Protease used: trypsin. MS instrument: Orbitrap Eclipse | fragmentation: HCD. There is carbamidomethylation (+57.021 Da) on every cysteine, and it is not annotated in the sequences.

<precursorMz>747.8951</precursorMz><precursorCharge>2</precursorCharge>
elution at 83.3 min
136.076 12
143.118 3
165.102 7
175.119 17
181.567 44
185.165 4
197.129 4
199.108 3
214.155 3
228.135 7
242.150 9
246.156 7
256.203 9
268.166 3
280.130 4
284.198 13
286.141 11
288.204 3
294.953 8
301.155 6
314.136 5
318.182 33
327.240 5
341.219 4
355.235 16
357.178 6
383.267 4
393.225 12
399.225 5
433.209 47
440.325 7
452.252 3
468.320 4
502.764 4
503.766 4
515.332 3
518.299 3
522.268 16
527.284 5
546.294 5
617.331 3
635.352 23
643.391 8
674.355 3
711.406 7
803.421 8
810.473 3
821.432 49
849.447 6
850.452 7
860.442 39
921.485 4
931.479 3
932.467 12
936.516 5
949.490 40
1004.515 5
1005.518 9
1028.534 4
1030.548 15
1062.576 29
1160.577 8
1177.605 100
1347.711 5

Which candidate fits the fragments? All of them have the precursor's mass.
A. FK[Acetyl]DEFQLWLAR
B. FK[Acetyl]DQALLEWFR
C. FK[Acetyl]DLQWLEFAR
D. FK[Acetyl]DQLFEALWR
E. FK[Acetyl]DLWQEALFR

It's C: FK[Acetyl]DLQWLEFAR.

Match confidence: 99%
Marked peaks:
y1 175.119
y2 246.156
y3 393.225
y4 522.268
y5 635.352
y6 821.432
y7 949.490
y8 1062.576
y9 1177.605
y10 1347.711
b2 318.182
b3 433.209
b4 546.294
b5 674.355
y6-H2O 803.421
y7-H2O 931.479
y7-NH3 932.467
y9-NH3 1160.577
b2-NH3 301.155
a4 518.299
int(LQ-CO) 214.155
int(LQ) 242.150
int(K[Acetyl]D) 286.141
int(DLQ) 357.178
int(K[Acetyl]DL) 399.225
int(K[Acetyl]DLQ) 527.284
immonium K(ac) 143.118